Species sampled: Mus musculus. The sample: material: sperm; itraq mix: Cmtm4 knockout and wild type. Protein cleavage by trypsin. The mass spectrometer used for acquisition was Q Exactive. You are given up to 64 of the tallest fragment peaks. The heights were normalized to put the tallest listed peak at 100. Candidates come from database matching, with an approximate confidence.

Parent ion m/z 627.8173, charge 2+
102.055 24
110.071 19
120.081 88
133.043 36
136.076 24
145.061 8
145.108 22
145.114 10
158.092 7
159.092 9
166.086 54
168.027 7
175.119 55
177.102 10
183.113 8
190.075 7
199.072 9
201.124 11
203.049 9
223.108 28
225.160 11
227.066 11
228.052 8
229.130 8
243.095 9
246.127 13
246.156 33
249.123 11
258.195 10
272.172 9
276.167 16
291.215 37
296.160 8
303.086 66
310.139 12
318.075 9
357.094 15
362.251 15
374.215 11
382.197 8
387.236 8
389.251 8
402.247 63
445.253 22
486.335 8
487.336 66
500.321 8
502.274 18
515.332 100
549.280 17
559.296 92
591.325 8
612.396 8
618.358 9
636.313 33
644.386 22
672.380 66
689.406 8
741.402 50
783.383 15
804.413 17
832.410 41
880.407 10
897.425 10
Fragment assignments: 166.086 y1 +F | 223.108 y2 +G | 310.139 y3 +S | 246.156 b1 +[iTRAQ4plex]-T | 374.215 b2 +Q | 445.253 b3 +A | 502.274 b4 +G | 559.296 b5 +G | 672.380 b6 +L | 832.410 b7 +C[Carbamidomethyl] | 644.386 a6 | 804.413 a7 | 120.081 F immonium | 133.043 C(cam) immonium | 145.108 tag ion
Sequence: [iTRAQ4plex]-TQAGGLC[Carbamidomethyl]ISGF (confidence 0.99)
Modified residues: an iTRAQ 4-plex tag on the N-terminus and carbamidomethylation on C7
Elemental formula: C51[13C]3H87N14[15N]O17S
Monoisotopic mass: 1253.6196 Da
Matched intensity: 38%
Cleavages seen: 10 of 10
Protein's organism: Mus musculus
Order not shown by the fragments: none